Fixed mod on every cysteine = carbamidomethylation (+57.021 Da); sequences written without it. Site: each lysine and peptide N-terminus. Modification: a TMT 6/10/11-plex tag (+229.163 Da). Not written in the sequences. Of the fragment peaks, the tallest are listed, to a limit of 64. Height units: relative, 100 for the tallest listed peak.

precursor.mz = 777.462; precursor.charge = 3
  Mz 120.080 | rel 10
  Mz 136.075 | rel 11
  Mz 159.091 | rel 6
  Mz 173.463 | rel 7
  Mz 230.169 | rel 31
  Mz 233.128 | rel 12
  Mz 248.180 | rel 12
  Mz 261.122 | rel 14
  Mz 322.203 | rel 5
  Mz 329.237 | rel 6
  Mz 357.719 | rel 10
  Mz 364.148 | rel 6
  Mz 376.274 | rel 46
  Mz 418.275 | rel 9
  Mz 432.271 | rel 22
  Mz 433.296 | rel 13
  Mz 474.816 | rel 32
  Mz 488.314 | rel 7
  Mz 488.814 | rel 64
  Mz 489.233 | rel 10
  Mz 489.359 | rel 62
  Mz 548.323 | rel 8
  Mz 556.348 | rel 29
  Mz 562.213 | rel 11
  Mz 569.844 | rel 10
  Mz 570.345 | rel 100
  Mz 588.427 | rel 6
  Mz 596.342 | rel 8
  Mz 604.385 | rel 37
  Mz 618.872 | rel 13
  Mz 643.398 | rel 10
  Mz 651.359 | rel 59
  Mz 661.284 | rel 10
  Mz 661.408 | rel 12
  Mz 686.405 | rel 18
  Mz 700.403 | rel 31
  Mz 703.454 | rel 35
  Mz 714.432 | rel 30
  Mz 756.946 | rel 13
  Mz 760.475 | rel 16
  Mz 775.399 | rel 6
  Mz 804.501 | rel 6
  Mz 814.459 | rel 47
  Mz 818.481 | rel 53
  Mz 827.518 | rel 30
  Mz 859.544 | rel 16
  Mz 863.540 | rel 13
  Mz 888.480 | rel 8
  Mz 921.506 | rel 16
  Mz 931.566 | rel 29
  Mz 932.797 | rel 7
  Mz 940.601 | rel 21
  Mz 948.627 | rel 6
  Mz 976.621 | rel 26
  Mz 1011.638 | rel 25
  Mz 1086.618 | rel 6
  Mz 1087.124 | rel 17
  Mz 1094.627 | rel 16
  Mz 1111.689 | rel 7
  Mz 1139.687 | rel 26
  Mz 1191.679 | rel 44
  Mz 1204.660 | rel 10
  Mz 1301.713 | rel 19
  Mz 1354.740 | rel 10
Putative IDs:
1) EKFIYPYLDVDLK (0.90)
PTMs: only the fixed ones
Formula: C104[13C]12H179N18[15N]3O28
Cleavages seen: 10 of 12
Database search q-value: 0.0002
Protein: Isocitrate dehydrogenase [NADP] (CTHT_0046180, G0S9K2)
Taxon: Chaetomium thermophilum
Precursor neutral mass: 2329.364 Da
Order not shown by the fragments: E1-F3
Peak assignments:
  Mz 120.080 | rel 10 | ann immonium F
  Mz 136.075 | rel 11 | ann immonium Y
  Mz 159.091 | rel 6 | ann ?
  Mz 173.463 | rel 7 | ann ?
  Mz 230.169 | rel 31 | ann whole tag
  Mz 233.128 | rel 12 | ann internal-YP-CO
  Mz 248.180 | rel 12 | ann ?
  Mz 261.122 | rel 14 | ann internal-YP
  Mz 322.203 | rel 5 | ann ?
  Mz 329.237 | rel 6 | ann ?
  Mz 357.719 | rel 10 | ann ?
  Mz 364.148 | rel 6 | ann ?
  Mz 376.274 | rel 46 | ann y1
  Mz 418.275 | rel 9 | ann ?
  Mz 432.271 | rel 22 | ann b3^2
  Mz 433.296 | rel 13 | ann ?
  Mz 474.816 | rel 32 | ann ?
  Mz 488.314 | rel 7 | ann ?
  Mz 488.814 | rel 64 | ann b4^2
  Mz 489.233 | rel 10 | ann internal-PYLD
  Mz 489.359 | rel 62 | ann y2
  Mz 548.323 | rel 8 | ann ?
  Mz 556.348 | rel 29 | ann ?
  Mz 562.213 | rel 11 | ann ?
  Mz 569.844 | rel 10 | ann ?
  Mz 570.345 | rel 100 | ann b5^2
  Mz 588.427 | rel 6 | ann ?
  Mz 596.342 | rel 8 | ann y8^2
  Mz 604.385 | rel 37 | ann y3
  Mz 618.872 | rel 13 | ann b6^2
  Mz 643.398 | rel 10 | ann ?
  Mz 651.359 | rel 59 | ann ?
  Mz 661.284 | rel 10 | ann ?
  Mz 661.408 | rel 12 | ann ?
  Mz 686.405 | rel 18 | ann ?
  Mz 700.403 | rel 31 | ann b7^2
  Mz 703.454 | rel 35 | ann y4
  Mz 714.432 | rel 30 | ann ?
  Mz 756.946 | rel 13 | ann b8^2
  Mz 760.475 | rel 16 | ann ?
  Mz 775.399 | rel 6 | ann ?
  Mz 804.501 | rel 6 | ann ?
  Mz 814.459 | rel 47 | ann b9^2
  Mz 818.481 | rel 53 | ann y5
  Mz 827.518 | rel 30 | ann ?
  Mz 859.544 | rel 16 | ann ?
  Mz 863.540 | rel 13 | ann b3
  Mz 888.480 | rel 8 | ann ?
  Mz 921.506 | rel 16 | ann b11^2
  Mz 931.566 | rel 29 | ann y6
  Mz 932.797 | rel 7 | ann ?
  Mz 940.601 | rel 21 | ann ?
  Mz 948.627 | rel 6 | ann a4
  Mz 976.621 | rel 26 | ann b4
  Mz 1011.638 | rel 25 | ann ?
  Mz 1086.618 | rel 6 | ann ?
  Mz 1087.124 | rel 17 | ann ?
  Mz 1094.627 | rel 16 | ann y7
  Mz 1111.689 | rel 7 | ann a5
  Mz 1139.687 | rel 26 | ann b5
  Mz 1191.679 | rel 44 | ann y8
  Mz 1204.660 | rel 10 | ann ?
  Mz 1301.713 | rel 19 | ann ?
  Mz 1354.740 | rel 10 | ann y9

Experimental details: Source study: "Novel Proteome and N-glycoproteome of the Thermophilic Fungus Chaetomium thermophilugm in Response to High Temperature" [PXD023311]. The sample material stems from Thermochaetoides thermophila. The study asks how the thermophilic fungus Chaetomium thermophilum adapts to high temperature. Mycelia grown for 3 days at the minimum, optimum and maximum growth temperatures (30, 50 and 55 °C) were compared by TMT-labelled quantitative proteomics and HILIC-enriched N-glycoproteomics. Cleaved with trypsin. Instrument = Q Exactive Plus; fragmentation = HCD.